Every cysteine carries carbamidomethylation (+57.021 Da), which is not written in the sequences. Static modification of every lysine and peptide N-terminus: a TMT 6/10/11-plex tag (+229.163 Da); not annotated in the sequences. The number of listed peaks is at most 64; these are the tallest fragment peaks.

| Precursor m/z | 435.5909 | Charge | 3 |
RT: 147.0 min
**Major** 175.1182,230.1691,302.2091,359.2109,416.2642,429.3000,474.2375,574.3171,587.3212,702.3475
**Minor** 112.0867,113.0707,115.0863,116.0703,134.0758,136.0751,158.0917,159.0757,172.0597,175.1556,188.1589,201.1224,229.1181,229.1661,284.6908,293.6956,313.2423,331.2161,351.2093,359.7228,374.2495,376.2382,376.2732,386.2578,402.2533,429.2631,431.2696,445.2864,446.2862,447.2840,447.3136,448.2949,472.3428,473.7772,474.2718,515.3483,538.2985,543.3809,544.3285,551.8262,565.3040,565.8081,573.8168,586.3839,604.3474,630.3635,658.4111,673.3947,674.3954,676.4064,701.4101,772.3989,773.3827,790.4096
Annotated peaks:
- 175.1182: y1 +R
- 302.2091: y3²⁺ +AK
- 359.7228: y4²⁺ +D
- 416.2642: y5²⁺ +L
- 473.7772: y6²⁺ +D
- 359.2109: b1 +E
- 474.2375: b2 +D
- 587.3212: b3 +L
- 702.3475: b4 +D
- 773.3827: b5 +A
- 158.0917: y1-NH3
- 515.3483: y2-NH3
- 586.3839: y3-NH3
- 293.6956: y3-NH3²⁺
- 701.4101: y4-NH3
- 351.2093: y4-NH3²⁺
- 331.2161: a1
- 201.1224: int(DL-CO)
- 229.1181: int(DL)
- 429.3000: int(AK)
- 544.3285: int(DAK)
- 112.0867: immonium R-NH3
- 230.1691: whole tag
Proposed sequence: EDLDAKR [0.99]
Monoisotopic mass: 1303.7502 Da
Precursor error: +0.5 ppm
Backbone bonds with an ion: 6 of 6
Observed mass: 1303.751 Da
Order not fixed by the main ion series: none

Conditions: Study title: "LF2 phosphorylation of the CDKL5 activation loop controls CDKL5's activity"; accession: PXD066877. The sample was sourced from Chlamydomonas reinhardtii. The study asks how the kinase CDKL5 (LF5) is activated by LF2 and how its loss changes cilia in Chlamydomonas. Purified flagella from wild type and lf5 mutant cells, along with CDKL5 mutant and rescued strains, were compared by TMT-labelled proteomics and phosphoproteomics. Each run holds a TMT mix of several strains. The sample: method: TMT 6-plex, Q Exactive Plus. Protease for the digest: trypsin. Fragmentation technique: HCD.